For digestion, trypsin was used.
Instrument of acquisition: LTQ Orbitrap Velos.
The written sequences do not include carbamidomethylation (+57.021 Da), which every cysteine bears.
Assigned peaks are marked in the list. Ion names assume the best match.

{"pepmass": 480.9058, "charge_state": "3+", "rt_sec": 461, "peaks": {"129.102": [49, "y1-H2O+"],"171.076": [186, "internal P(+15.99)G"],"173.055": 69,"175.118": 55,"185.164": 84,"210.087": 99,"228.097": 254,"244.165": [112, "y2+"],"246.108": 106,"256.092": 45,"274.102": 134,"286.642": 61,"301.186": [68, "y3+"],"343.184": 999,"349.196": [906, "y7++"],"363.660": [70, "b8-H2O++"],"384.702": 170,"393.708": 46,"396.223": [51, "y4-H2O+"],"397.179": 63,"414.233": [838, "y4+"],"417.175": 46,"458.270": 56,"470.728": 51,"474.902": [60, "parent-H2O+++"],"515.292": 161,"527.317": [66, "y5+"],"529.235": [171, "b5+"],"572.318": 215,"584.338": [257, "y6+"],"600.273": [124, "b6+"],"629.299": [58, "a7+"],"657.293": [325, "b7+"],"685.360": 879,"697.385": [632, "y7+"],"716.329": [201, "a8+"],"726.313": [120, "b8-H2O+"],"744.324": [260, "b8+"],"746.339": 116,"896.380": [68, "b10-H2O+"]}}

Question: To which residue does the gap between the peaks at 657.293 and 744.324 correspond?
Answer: Spacing 87.031 -> serine (S), residue mass 87.032.

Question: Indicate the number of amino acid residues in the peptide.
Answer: Its length is 15 residues.

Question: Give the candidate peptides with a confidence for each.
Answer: GERGEAGSP(+15.99)GIP(+15.99)GPK [fairly high]